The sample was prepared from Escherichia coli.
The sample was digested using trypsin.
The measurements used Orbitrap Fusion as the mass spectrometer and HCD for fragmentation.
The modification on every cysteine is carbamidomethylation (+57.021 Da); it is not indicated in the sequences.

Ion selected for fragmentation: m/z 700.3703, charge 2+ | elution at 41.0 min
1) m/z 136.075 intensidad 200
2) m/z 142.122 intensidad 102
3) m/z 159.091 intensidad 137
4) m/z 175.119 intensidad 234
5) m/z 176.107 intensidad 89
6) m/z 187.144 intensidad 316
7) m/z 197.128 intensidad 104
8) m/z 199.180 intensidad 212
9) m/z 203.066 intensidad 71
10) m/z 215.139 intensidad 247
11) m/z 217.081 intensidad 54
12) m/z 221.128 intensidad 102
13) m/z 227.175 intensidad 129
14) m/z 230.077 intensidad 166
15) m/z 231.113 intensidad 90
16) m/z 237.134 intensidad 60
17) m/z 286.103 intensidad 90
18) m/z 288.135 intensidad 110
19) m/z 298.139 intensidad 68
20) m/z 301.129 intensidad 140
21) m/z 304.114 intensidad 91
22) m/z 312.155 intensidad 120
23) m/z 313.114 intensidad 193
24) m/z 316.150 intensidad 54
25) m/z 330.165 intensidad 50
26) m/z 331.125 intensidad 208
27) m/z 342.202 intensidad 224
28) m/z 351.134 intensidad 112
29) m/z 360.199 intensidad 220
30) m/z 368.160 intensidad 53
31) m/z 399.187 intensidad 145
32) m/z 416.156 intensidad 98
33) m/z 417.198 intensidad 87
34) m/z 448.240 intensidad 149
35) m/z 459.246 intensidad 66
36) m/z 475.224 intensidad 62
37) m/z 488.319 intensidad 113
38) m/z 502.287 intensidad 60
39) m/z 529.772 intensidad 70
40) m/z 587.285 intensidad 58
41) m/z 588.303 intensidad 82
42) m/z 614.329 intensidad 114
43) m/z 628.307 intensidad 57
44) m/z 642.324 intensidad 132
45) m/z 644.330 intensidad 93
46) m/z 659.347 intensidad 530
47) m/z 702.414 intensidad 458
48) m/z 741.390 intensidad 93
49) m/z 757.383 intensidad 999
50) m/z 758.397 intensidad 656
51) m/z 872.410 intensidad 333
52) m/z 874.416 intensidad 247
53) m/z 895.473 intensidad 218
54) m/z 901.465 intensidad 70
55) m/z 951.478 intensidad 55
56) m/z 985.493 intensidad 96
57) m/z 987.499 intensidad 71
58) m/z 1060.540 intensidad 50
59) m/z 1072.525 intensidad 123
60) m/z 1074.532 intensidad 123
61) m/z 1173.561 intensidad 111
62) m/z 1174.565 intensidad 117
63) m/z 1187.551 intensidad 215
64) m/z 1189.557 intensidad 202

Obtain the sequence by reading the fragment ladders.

The precursor ion at m/z 700.3703 carries charge 2+, so its neutral mass is 1398.726 Da.

y series (read from the C-terminus; start 19.018, water plus a proton):
y1 175.119: +156.101 = R
y3 360.199: +185.080 = a mass that would fit A + N, or G + Q
y4 475.224: +115.025 = D
y6 659.347: +184.123 = a mass that would fit A + L/I
y8 895.473: +236.126 = a mass that would fit H + V
y10 1173.561: +278.088 = a mass that would fit D + Y, or M + M(+15.99)
Spacing between the final y ion and MH+: 226.17 = possibly L/I + L/I

Stepping through the b ions from the N-terminus, beginning from a proton (1.007):
b2 227.175: +226.168 = possibly L/I + L/I
b3 342.202: +115.027 = D
b5 642.324: +300.122 = a mass that would fit H + Y, or N + W
b6 741.390: +99.066 = V

Across the two ladders, b 342.202 to the complement of y 895.473: 163.07 = Y
Across the two ladders, b 642.324 to the complement of y 895.473: 137.06 = H

Partial sequence: [gap 226.168]DYHV[gap 184.123]D[gap 185.080]R.

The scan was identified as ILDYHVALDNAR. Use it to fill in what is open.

226.168 = IL (calculated 226.168)
184.123 = AL (calculated 184.121)
185.080 = NA (calculated 185.080)
The whole peptide comes to 1398.726 Da, against 1398.726 measured.

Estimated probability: 99%
Marked peaks: 136.075 = imm(Y), 175.119 = y1, 199.180 = a2, 227.175 = b2, 342.202 = b3, 360.199 = y3, 416.156 = internal DYH, 448.240 = y8^2, 475.224 = y4, 529.772 = y9^2, 587.285 = y10^2, 614.329 = a5, 642.324 = b5, 659.347 = y6, 741.390 = b6, 895.473 = y8, 1173.561 = y10, 1174.565 = y10 iso1